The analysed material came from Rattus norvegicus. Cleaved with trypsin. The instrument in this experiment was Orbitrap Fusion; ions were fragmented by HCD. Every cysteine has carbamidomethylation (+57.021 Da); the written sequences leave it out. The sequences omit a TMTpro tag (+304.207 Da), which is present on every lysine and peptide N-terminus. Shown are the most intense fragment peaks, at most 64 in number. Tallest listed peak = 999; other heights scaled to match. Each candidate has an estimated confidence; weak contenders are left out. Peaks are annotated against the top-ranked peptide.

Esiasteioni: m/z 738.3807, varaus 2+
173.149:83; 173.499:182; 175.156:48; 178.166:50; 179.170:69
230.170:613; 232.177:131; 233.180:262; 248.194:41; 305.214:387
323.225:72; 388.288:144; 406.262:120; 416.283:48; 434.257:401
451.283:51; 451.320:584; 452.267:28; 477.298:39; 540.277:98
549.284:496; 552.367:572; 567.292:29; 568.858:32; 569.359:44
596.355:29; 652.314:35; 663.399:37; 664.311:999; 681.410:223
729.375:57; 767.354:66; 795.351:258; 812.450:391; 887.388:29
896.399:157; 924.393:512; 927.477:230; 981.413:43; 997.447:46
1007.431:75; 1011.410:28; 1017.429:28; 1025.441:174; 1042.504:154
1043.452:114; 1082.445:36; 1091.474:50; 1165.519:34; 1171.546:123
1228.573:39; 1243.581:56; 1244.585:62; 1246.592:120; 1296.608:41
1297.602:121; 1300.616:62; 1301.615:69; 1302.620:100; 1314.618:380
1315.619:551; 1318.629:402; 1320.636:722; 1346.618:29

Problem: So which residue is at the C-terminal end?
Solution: K, that is, lysine.

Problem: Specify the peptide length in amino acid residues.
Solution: Length: 7 residues.

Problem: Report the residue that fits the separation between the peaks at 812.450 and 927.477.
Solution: A difference of 115.027 is observed; it matches aspartate (D), residue mass 115.027.

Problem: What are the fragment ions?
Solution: 451.32 [y1 +K], 552.37 [y2 +T], 681.41 [y3 +E], 812.45 [y4 +M], 927.48 [y5 +D], 1042.50 [y6 +D], 434.26 [b1 +E], 549.28 [b2 +D], 664.31 [b3 +D], 795.35 [b4 +M], 924.39 [b5 +E], 1025.44 [b6 +T], 663.40 [y3-H2O], 1007.43 [b6-H2O], 406.26 [a1], 767.35 [a4], 896.40 [a5], 997.45 [a6], 729.38 [precursor-H2O^2], 305.21 [cleaved tag]

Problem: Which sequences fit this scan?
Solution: EDDMETK
Estimated confidence: 0.99

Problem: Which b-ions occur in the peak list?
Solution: b1, b2, b3, b4, b5 and b6.

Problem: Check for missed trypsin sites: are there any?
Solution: Missed sites: 0.

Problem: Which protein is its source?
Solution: Protein phosphatase methylesterase 1 (Ppme1, Q4FZT2), residues 274 to 280.